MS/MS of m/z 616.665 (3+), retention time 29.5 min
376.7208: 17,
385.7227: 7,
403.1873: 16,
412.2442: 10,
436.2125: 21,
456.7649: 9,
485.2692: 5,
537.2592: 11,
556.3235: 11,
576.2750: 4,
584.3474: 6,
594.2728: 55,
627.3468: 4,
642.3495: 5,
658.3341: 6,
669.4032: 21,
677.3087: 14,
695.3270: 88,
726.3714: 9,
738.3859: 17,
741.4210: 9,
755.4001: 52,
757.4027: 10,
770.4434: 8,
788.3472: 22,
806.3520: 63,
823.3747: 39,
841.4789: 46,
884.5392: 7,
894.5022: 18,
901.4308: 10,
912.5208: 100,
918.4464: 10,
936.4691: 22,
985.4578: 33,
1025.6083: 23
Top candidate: AKVEQITAALQTGTSSDK, confident
Modified residues: none
Calculated monoisotopic mass: 1846.9636 Da
Bond coverage: 10 of 17
Peptide ends: one end was not made by the enzyme
Peak annotations: b7-H2O²⁺ = 376.7208; b7²⁺ = 385.7227; y8-H2O²⁺ = 403.1873; b8-H2O²⁺ = 412.2442; y4 = 436.2125; b9²⁺ = 456.7649; y5 = 537.2592; b5 = 556.3235; y6-H2O = 576.2750; y6 = 594.2728; b6 = 669.4032; y7-H2O = 677.3087; y7 = 695.3270; b15-H2O²⁺ = 741.4210; b7 = 770.4434; y8-NH3 = 806.3520; y8 = 823.3747; b8 = 841.4789; b9-H2O = 894.5022; b9 = 912.5208; y9-H2O = 918.4464; y9 = 936.4691; b10 = 1025.6083

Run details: Species: Arabidopsis thaliana. Recorded for this sample: strain: Col-0; time: 2.5 weeks growth; medium: soil, 16 hour photoperiod. Proteolysis: trypsin. The experiment used Q Exactive as its mass spectrometer.